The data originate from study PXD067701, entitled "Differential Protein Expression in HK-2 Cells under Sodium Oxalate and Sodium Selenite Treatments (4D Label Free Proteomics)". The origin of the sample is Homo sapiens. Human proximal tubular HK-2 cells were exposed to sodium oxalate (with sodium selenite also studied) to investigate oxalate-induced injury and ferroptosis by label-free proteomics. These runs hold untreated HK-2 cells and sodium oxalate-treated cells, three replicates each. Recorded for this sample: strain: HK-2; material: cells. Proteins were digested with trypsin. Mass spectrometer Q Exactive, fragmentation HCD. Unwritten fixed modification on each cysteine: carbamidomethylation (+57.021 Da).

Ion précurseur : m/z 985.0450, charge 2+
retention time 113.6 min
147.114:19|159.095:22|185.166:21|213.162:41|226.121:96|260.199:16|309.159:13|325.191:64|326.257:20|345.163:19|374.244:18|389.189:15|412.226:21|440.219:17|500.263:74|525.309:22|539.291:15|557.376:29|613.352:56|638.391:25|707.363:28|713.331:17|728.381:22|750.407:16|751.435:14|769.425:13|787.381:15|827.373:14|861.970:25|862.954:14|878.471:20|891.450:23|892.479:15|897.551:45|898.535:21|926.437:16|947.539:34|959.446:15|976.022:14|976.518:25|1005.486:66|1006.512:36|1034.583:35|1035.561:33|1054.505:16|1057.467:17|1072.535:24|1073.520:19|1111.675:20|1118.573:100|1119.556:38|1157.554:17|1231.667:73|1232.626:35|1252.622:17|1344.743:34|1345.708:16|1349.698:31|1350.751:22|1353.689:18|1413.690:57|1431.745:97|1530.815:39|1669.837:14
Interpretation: VFWGSGSHTLPALLENLK, 90%
Modified residues: none | Precursor mass error: +14.5 ppm | Share of listed intensity explained: 12% | Cleavages seen: 7 of 17 | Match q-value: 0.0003 | Protein match: Transferrin receptor protein 1 (TFRC, P02786) | Order not shown by the fragments: V1-F2, W3-H8, P11-E15
Peak labels: y1 147.114, immonium W 159.095, y2 260.199, y3 374.244, y16(2+) 861.970, y8 897.551, b9 959.446, parent-NH3(2+) 976.518, b10 1072.535, y10 1111.675